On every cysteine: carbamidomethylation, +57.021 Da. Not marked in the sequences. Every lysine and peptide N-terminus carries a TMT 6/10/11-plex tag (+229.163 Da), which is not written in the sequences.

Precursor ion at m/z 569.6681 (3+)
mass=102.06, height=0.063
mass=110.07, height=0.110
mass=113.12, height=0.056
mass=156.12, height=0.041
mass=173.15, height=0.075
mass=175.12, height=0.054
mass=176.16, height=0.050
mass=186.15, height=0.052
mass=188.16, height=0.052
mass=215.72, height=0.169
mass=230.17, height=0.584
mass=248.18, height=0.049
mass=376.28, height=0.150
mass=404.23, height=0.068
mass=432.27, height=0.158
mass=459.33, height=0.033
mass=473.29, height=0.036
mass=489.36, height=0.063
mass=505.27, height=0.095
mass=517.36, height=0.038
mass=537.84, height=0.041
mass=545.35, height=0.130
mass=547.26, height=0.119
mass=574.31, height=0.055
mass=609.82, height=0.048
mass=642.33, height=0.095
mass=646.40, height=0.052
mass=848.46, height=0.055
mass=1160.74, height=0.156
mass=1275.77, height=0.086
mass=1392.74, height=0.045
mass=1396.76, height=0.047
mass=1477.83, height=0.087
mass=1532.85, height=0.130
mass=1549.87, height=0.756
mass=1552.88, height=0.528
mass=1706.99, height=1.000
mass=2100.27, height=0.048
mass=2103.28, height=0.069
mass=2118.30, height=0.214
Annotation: 376.28: y1 +K; 489.36: y2 +L; 459.33: y4^2+ +KA; 1160.74: y6 +NE; 1275.77: y7 +D; 547.26: b3 +SDD; 574.31: b6^2+ +NEK; 609.82: b7^2+ +A; 1706.99: precursor; 102.06: immonium E; 230.17: whole tag
Rank 1: SDDNEKALK
Probability: 0.90
PTMs: only the fixed ones
Elemental formula: C65[13C]12H130N15[15N]3O24
Intensity explained: 41%
Cleavages seen: 6 of 8
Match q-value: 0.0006
From protein: Adenylate kinase 2, mitochondrial (AK2, P54819)
Residues: 176-184
Taxon: Homo sapiens
Precursor neutral mass: 1705.982 Da

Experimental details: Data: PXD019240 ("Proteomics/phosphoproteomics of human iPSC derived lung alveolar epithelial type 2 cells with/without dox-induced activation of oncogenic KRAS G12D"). The biological source of the sample is Homo sapiens. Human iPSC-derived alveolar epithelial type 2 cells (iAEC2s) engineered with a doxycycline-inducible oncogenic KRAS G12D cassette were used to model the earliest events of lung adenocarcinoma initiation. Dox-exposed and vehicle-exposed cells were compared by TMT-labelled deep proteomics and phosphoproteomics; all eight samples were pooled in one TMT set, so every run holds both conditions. Proteins were subjected to digestion with trypsin. The instrument was Q Exactive HF-X. These are deconvoluted peaks, so an ion of higher charge, the precursor included, can appear at its 1+ m/z.